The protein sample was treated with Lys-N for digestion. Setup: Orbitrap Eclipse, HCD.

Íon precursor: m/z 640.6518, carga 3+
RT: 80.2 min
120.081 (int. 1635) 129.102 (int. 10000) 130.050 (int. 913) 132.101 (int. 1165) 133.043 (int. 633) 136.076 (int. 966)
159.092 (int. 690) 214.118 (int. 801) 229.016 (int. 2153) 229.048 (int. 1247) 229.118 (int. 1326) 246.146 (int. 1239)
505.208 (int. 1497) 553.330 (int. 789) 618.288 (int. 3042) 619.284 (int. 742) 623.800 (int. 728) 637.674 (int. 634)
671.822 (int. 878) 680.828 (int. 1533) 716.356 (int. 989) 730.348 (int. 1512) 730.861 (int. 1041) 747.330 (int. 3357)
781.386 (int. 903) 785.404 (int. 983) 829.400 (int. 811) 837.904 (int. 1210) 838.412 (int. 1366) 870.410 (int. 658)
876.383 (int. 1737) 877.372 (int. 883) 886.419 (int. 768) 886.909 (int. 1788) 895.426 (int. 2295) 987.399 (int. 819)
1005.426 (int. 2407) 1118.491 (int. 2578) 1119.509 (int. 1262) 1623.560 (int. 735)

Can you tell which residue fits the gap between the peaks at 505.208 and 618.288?
The difference is 113.080, which corresponds to leucine or isoleucine (L/I), residue mass 113.084.

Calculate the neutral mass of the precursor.
Mass (neutral) 1918.934 Da, computed as (m/z − 1.00728) × 3.

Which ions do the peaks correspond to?
132.101 is y1, 246.146 is y2, 505.208 is b4, 618.288 is b5, 747.330 is b6, 876.383 is b7, 1005.426 is b8, 1118.491 is b9, 623.800 is b10++, 680.828 is b11++, 730.348 is b12++, 837.904 is b14++, 229.118 is y2-NH3, 785.404 is y7-NH3, 987.399 is b8-H2O, 671.822 is b11-H2O++, 829.400 is b14-NH3++, 886.419 is b15-NH3++, 214.118 is int. NV, 133.043 is imm C(cam), 838.412 is b14++ isotope

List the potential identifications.
KC[Carbamidomethyl]SELEEELKNVTNNL
Assignment confidence: very high, 99%

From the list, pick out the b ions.
b4, b5, b6, b7, b8, b9, b10, b11, b12 and b14.